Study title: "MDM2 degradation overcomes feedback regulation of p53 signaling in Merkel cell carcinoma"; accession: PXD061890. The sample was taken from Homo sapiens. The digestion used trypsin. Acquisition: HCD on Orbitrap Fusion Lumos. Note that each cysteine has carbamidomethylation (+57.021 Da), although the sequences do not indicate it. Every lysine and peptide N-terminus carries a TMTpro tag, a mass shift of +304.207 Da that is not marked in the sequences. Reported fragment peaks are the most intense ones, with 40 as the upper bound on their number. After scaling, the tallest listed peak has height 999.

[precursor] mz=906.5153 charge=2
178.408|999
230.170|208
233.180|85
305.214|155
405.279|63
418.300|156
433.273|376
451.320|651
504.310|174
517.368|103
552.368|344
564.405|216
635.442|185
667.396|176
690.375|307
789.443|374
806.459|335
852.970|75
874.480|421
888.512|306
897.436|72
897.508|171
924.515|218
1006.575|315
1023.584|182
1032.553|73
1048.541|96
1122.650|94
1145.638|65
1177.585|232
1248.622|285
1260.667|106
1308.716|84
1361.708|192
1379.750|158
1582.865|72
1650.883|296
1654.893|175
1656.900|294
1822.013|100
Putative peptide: QAGEVVCEAIK, probability 0.99
Chemical formula: C66[13C]14H136N16[15N]4O24S; Calculated mass: 1811.0108 Da; Precursor mass error: +2.9 ppm; Bond coverage: 9 of 10; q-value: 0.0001; Measured neutral mass: 1811.016 Da; Order taken from the database: G3-E4
Assignments:
- 305.214: intact tag
- 405.279: a1
- 433.273: b1
- 451.320: y1
- 504.310: b2
- 564.405: y2
- 635.442: y3
- 690.375: b4
- 789.443: b5
- 888.512: b6
- 897.508: p-H2O++
- 924.515: y5
- 1023.584: y6
- 1048.541: b7
- 1122.650: y7
- 1177.585: b8
- 1248.622: b9
- 1308.716: y9
- 1361.708: b10
- 1379.750: y10